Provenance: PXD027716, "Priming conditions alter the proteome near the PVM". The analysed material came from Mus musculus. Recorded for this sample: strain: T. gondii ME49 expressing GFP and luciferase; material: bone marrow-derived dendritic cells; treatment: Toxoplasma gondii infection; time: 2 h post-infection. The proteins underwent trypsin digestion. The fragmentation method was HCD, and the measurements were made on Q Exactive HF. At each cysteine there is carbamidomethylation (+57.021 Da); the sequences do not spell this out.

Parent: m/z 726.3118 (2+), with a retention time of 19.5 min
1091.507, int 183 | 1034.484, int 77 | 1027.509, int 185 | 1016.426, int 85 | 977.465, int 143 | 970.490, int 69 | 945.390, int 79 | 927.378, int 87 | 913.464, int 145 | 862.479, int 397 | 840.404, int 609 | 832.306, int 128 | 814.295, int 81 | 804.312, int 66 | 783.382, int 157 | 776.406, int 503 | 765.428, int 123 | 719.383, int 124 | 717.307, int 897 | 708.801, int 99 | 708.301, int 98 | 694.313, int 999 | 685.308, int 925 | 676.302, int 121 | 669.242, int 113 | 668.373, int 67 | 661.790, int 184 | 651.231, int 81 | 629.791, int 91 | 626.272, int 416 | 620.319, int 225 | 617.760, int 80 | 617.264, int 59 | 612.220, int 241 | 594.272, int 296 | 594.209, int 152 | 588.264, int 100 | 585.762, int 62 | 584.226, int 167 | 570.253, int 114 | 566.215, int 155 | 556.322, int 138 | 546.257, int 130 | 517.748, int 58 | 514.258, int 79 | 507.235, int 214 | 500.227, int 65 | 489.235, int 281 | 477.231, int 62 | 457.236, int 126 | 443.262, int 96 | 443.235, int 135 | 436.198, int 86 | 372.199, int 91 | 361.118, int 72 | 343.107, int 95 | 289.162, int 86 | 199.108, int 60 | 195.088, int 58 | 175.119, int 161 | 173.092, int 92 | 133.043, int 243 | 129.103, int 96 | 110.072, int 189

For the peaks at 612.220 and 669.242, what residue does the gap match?
The gap comes to 57.022. The residue that fits is glycine (G), residue mass 57.021.

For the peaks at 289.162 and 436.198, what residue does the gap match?
The two peaks differ by 147.036; this matches methionine (M) with oxidation, residue mass 147.035.

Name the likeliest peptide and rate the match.
EACGGHGYLAM[+15.9949]NR
ID confidence: secure

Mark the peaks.
ion	m/z
immonium H	110.072
immonium C(cam)	133.043
a2	173.092
y1	175.119
internal GH	195.088
y2	289.162
b3-H2O	343.107
b3	361.118
y3-CH4SO	372.199
y3	436.198
y4-CH4SO	443.235
y8-CH4SO++	457.236
y8++	489.235
y4	507.235
y10-CH4SO++	514.258
y9++	517.748
y10++	546.257
y5-CH4SO	556.322
a6	584.226
b6-H2O	594.209
y11-CH4SO++	594.272
b6	612.220
y11-NH3++	617.760
y5	620.319
y11++	626.272
y12-CH4SO++	629.791
b7-H2O	651.231
y12++	661.790
b7	669.242
precursor-CH4SO++	694.313
precursor-H2O++	717.307
y6-CH4SO	719.383
y7-CH4SO	776.406
y6	783.382
a8	804.312
b8-H2O	814.295
b8	832.306
y7	840.404
y8-CH4SO	913.464
b9-H2O	927.378
b9	945.390
y9-CH4SO	970.490
y8	977.465
b10	1016.426
y10-CH4SO	1027.509
y9	1034.484
y10	1091.507